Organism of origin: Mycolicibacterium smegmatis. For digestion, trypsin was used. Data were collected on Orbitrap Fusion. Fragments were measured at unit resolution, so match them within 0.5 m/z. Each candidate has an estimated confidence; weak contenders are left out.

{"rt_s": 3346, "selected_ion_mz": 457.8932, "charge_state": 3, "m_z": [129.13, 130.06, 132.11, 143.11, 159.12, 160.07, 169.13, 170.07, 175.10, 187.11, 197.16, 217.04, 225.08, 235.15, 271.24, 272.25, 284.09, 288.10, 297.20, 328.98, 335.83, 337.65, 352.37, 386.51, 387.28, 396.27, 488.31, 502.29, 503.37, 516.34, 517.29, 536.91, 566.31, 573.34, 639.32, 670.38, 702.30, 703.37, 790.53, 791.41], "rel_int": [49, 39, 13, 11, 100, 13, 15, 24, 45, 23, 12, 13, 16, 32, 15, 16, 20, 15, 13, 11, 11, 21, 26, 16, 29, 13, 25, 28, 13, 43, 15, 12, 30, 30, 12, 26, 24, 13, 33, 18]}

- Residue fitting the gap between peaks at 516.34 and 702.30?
  The gap is 185.96, which matches tryptophan (W), residue mass 186.08.

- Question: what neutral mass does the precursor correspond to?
  Applying (m/z − 1.00728) × 3 yields 1370.658 Da.

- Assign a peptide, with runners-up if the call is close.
  #1 DRDEWPADVIR (confident, 99%)

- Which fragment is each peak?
  159.12: imm. W; 175.10: y1; 272.25: b2; 288.10: y2; 335.83: y6(2+); 387.28: y3; 502.29: y4; 516.34: b4; 517.29: b4 13C; 573.34: y5; 670.38: y6; 702.30: b5; 703.37: b5 13C